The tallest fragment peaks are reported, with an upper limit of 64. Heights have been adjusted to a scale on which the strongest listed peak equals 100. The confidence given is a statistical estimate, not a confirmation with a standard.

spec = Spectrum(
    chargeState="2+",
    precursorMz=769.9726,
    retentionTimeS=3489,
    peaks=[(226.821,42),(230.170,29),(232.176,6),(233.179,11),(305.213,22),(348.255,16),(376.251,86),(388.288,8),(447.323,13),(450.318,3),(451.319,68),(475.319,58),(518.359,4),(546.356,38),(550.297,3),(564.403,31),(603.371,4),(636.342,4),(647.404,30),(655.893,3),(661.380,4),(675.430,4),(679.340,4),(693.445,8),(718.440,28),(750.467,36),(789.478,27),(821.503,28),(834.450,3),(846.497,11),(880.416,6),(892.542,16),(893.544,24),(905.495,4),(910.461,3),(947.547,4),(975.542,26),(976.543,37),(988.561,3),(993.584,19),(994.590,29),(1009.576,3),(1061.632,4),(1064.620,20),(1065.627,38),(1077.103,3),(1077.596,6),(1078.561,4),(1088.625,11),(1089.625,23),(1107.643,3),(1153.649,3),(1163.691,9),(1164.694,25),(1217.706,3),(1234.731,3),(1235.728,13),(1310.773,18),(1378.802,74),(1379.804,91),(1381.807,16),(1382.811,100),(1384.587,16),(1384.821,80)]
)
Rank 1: [TMTpro]-AVATAAGELK[TMTpro]
Conf.: 99%
Modified residues: a TMTpro tag on the N-terminus and a TMTpro tag on K10
Formula: C56[13C]14H121N13[15N]4O20
Monoisotopic mass: 1537.9325 Da
Precursor error: -1.2 ppm
Share of listed intensity explained: 45%
Bonds covered: 9 of 9
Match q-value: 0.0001
Protein's organism: Bdellovibrio bacteriovorus
Neutral mass: 1537.931 Da
Annotated peaks:
  305.21 tag ion
  348.26 a(1)
  376.25 b(1)
  447.32 a(2)
  451.32 y(1)
  475.32 b(2)
  518.36 a(3)
  546.36 b(3)
  564.40 y(2)
  647.40 b(4)
  675.43 y(3)-H2O
  693.45 y(3)
  718.44 b(5)
  750.47 y(4)
  789.48 b(6)
  821.50 y(5)
  846.50 b(7)
  892.54 y(6)
  947.55 a(8)
  975.54 b(8)
  993.58 y(7)
  1064.62 y(8)
  1088.63 b(9)
  1163.69 y(9)

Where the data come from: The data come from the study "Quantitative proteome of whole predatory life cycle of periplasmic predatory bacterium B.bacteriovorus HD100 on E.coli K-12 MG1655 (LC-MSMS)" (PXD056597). The sample was sourced from Bdellovibrio bacteriovorus HD100. The sample: strain: HD100 and K-12 MG1655; material: cell pellet; genotype: wild type; medium: Ca/HEPES buffer. The sample was digested using trypsin. Measurements were performed with Orbitrap Fusion Lumos as the instrument.